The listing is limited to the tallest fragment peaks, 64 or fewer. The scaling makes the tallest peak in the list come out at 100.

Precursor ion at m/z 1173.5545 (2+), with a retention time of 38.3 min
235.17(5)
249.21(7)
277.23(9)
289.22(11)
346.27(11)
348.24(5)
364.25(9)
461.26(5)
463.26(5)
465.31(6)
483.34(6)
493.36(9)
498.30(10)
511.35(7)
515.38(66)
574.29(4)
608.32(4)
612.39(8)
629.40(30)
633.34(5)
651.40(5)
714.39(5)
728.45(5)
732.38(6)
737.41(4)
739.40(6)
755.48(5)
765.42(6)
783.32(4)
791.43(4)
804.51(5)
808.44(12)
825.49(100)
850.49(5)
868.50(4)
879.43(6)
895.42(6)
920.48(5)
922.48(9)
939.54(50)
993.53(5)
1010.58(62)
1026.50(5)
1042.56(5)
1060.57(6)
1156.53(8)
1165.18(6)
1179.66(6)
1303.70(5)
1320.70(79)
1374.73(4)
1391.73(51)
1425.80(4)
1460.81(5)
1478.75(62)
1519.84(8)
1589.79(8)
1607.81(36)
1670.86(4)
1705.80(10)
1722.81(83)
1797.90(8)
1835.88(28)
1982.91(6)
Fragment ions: y2 +NR = 289.22, y4 +PE = 515.38, y5 +N = 629.40, y6 +V = 728.45, y7 +P = 825.49, y8 +N = 939.54, y9 +A = 1010.58, y11 +FY = 1320.70, y12 +A = 1391.73, y13 +S = 1478.75, y14 +E = 1607.81, y14²⁺ = 804.51, y15 +D = 1722.81, y16 +I = 1835.88, y17 +F = 1982.91, b2 +LY = 277.23, b3 +S = 364.25, b4 +F = 511.35, b6 +ID = 739.40, b7 +E = 868.50, b9 +SA = 1026.50, y4-NH3 = 498.30, y5-NH3 = 612.39, y7-NH3 = 808.44, y8-NH3 = 922.48, y9-NH3 = 993.53, y11-NH3 = 1303.70, y12-NH3 = 1374.73, y13-H2O = 1460.81, y14-H2O = 1589.79, y15-NH3 = 1705.80, b3-H2O = 346.27, b4-H2O = 493.36, b7-H2O = 850.49, a2 = 249.21, a4 = 483.34, y10-NH3 or b10-NH3 = 1156.53
Candidate: LYSFIDESAFYANPVNPENR
Certainty: near certain, 99%
Other contenders: -
Calculated mass: 2345.0964 Da | Mass error: -0.8 ppm | Share of listed intensity explained: 85% | Bond coverage: 15 of 19 | Neutral mass: 2345.094 Da | Residues whose order the peaks leave open: L1-Y2, F10-Y11, P17-E18, N19-R20

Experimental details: Sample conditions: run type: fraction series; organism: Candidatus Nanohaloarchaeum antarcticus with Halorubrum lacusprofundi (enrichment co-culture); material: cells (whole cell protein extract); extract: SDS-PAGE gel slice, in-gel trypsin digest; fraction: gel slice below 52 kDa. The protease here was trypsin. MS instrument: Orbitrap Fusion Lumos. Fragment m/z values are accurate only to about 0.5.